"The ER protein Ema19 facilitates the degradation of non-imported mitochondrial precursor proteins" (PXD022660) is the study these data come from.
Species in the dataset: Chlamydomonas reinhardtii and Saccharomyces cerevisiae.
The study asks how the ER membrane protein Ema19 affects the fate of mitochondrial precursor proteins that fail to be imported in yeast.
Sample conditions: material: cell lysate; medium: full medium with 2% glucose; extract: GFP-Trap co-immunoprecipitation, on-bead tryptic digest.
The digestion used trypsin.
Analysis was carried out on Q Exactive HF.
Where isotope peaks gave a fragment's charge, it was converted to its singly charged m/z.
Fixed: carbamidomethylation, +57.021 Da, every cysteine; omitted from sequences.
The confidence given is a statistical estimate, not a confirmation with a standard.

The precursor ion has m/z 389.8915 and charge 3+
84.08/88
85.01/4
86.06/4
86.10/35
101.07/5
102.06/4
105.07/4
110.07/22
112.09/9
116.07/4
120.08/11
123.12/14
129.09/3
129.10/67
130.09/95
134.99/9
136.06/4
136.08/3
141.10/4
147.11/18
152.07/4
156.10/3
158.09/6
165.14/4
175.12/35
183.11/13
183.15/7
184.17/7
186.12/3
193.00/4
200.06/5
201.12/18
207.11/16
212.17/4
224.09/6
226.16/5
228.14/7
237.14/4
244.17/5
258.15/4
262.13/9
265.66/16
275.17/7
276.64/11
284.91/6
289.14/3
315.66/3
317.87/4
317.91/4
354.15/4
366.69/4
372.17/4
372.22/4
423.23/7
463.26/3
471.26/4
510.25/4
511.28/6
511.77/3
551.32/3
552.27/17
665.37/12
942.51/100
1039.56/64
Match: KPPLSDAQRR
Confidence: 99%
Chemical formula: C49H86N18O15
Calculated monoisotopic mass: 1166.6520 Da
Mass error: +0.6 ppm
Matched intensity: 44%
Bond coverage: 6 of 9
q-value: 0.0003
Protein: Nuclear polyadenylated RNA-binding protein 3 (NAB3, P38996)
Location: 281-290
Protein's organism: Saccharomyces cerevisiae
Precursor neutral mass: 1166.653 Da
Order taken from the database: S5-D6, A7-R9
Labelled peaks:
84.08/88 = K-NH3 immonium
85.01/4 = ?
86.06/4 = ?
86.10/35 = L/I immonium
101.07/5 = Q immonium
102.06/4 = ?
105.07/4 = b2-NH3(2+)
110.07/22 = ?
112.09/9 = R-NH3 immonium
116.07/4 = ?
120.08/11 = ?
123.12/14 = ?
129.09/3 = ?
129.10/67 = ?
130.09/95 = ?
134.99/9 = ?
136.06/4 = ?
136.08/3 = ?
141.10/4 = ?
147.11/18 = ?
152.07/4 = ?
156.10/3 = ?
158.09/6 = y1-NH3
165.14/4 = ?
175.12/35 = y1
183.11/13 = ?
183.15/7 = ?
184.17/7 = ?
186.12/3 = ?
193.00/4 = ?
200.06/5 = ?
201.12/18 = ?
207.11/16 = ?
212.17/4 = ?
224.09/6 = ?
226.16/5 = b2
228.14/7 = ?
237.14/4 = ?
244.17/5 = ?
258.15/4 = ?
262.13/9 = ?
265.66/16 = y4(2+)
275.17/7 = ?
276.64/11 = ?
284.91/6 = ?
289.14/3 = ?
315.66/3 = ?
317.87/4 = ?
317.91/4 = ?
354.15/4 = ?
366.69/4 = y6(2+)
372.17/4 = ?
372.22/4 = ?
423.23/7 = y7(2+)
463.26/3 = ?
471.26/4 = ?
510.25/4 = ?
511.28/6 = y9-H2O(2+)
511.77/3 = y9-NH3(2+)
551.32/3 = ?
552.27/17 = ?
665.37/12 = ?
942.51/100 = y8
1039.56/64 = y9